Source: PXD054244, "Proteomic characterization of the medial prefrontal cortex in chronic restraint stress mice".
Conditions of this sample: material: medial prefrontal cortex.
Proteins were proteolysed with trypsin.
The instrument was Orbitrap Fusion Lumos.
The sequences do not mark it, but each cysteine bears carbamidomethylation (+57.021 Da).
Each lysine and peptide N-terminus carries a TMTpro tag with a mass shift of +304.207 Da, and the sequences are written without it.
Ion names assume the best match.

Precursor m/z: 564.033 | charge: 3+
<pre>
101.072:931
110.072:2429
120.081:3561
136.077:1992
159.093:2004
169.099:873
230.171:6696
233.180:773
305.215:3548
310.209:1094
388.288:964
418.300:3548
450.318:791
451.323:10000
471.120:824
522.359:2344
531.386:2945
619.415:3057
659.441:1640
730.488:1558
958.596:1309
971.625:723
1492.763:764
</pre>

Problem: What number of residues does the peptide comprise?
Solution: Peptide length = 10 residues.

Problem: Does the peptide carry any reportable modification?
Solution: None.

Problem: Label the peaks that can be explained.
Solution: [(451.323, "y(1) +K"), (522.359, "y(2) +A"), (619.415, "y(3) +P"), (310.209, "y(3)^2"), (418.300, "b(1) +I"), (531.386, "b(2) +L"), (659.441, "b(3) +Q"), (730.488, "b(4) +A"), (958.596, "b(6) +LD"), (169.099, "internal-PA"), (101.072, "immonium Q"), (305.215, "intact tag")]

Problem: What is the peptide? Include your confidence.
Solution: ILQALDLPAK
Posterior probability: 0.99
Lower-ranked matches: n/a

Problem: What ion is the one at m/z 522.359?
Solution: That peak, m/z 522.359, is y(2): the last 2 residues (AK), charge 1+.

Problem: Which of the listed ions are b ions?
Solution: b1, b2, b3, b4 and b6.

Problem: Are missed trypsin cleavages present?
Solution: No missed sites.